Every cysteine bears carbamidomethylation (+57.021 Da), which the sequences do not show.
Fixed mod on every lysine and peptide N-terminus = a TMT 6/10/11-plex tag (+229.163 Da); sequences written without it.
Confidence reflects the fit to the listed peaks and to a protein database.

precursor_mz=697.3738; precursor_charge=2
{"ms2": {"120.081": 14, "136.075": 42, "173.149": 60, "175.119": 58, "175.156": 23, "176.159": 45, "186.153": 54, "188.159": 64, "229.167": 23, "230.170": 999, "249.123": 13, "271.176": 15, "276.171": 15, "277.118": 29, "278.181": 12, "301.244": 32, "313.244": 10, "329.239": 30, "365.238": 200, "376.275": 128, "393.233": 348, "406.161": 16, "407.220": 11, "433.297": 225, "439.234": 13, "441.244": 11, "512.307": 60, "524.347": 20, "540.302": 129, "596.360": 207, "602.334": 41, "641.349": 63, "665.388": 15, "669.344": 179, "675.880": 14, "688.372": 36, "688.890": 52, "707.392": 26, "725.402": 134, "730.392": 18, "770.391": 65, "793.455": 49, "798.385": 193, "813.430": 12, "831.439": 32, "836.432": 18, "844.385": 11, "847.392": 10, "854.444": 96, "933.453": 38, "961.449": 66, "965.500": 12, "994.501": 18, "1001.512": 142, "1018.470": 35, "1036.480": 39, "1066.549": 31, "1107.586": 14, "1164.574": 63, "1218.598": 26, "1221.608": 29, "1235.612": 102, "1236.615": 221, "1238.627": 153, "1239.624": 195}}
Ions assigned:
m/z 376.275: y1
m/z 433.297: y2
m/z 596.360: y3
m/z 725.402: y4
m/z 854.444: y5
m/z 1001.512: y6
m/z 393.233: b1
m/z 540.302: b2
m/z 669.344: b3
m/z 798.385: b4
m/z 961.449: b5
m/z 1018.470: b6
m/z 707.392: y4-18
m/z 836.432: y5-18
m/z 365.238: a1
m/z 512.307: a2
m/z 641.349: a3
m/z 770.391: a4
m/z 933.453: a5
m/z 688.372: p-18^2
m/z 249.123: FE-28 internal
m/z 277.118: FE internal
m/z 406.161: FEE internal
m/z 120.081: immonium F
m/z 136.075: immonium Y
m/z 230.170: tag ion
Sequence: YFEEYGK
Confidence: secure, 99%
Mods: only the fixed ones
Monoisotopic mass: 1392.7331 Da
Share of listed intensity explained: 68%
Backbone bonds with an ion: 6 of 6
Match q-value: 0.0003
Peptide ends: one end was not made by the enzyme

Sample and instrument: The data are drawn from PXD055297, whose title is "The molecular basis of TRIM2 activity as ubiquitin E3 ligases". Organisms in this study: Homo sapiens and Mus musculus. Recorded for this sample: method: TMT isobaric labelling, high pH reversed-phase fractionation, nanoLC-MS/MS DDA; fraction: fraction 11. enzyme=trypsin. Fragmentation: HCD.